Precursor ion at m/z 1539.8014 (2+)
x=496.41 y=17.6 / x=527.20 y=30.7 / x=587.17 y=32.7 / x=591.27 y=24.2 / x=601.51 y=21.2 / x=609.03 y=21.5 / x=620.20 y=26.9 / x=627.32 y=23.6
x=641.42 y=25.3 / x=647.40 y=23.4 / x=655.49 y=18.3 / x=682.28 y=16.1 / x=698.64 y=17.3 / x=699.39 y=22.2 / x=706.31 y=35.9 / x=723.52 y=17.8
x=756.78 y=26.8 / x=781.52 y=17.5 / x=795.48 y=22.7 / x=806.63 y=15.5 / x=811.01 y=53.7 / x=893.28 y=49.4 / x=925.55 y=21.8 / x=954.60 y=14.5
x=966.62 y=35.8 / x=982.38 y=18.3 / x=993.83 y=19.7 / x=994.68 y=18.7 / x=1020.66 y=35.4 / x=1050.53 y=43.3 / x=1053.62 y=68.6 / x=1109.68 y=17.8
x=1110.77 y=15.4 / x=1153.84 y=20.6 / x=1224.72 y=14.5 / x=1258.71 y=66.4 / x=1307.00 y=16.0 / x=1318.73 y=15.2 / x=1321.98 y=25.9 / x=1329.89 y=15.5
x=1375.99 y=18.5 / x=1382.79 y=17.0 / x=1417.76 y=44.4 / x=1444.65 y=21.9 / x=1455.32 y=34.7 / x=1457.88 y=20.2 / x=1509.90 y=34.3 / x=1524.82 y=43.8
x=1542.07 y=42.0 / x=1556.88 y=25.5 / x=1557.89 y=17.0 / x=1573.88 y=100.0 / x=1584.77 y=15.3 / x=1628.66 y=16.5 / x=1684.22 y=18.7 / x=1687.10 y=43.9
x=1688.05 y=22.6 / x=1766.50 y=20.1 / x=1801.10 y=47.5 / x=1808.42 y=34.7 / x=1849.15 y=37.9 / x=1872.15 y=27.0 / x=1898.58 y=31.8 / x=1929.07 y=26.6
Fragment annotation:
y14: 1573.88
b10: 1053.62
y11: 1258.71
y15: 1687.10
y17: 1929.07
y14-NH3: 1556.88
b6: 627.32
y7-NH3: 795.48
y15 iso1: 1688.05
y8: 925.55
b5-NH3: 496.41
y14-NH3 iso1: 1557.89
a9: 954.60
Best candidate: AVENVNEIIAPEIIEGEFSVLDQVSIDK[Label:13C(6)15N(2)] (90%)
Mods: a heavy SILAC label on K28; Calculated mass: 3077.5900 Da; Error: -0.6 ppm; Backbone bonds with an ion: 7 of 27; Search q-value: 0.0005; Protein: Enolase (eno, A6QF85); Organism: Staphylococcus aureus; Neutral mass: 3077.588 Da; Order not fixed by the main ion series: A1-N6, E7-A10, E12-I13, E15-E17, F18-V20, L21-K28

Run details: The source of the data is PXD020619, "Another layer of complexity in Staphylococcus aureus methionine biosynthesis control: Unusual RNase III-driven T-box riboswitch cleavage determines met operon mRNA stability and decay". The sample was obtained from Staphylococcus aureus subsp. aureus str. Newman. Recorded for this sample: strain: Newman; material: cells; medium: chemically defined medium without methionine; treatment: methionine addition after methionine deprivation; dose: 10 mM methionine. Digestion was done with trypsin. Fragments were measured at unit resolution, so match them within 0.5 m/z.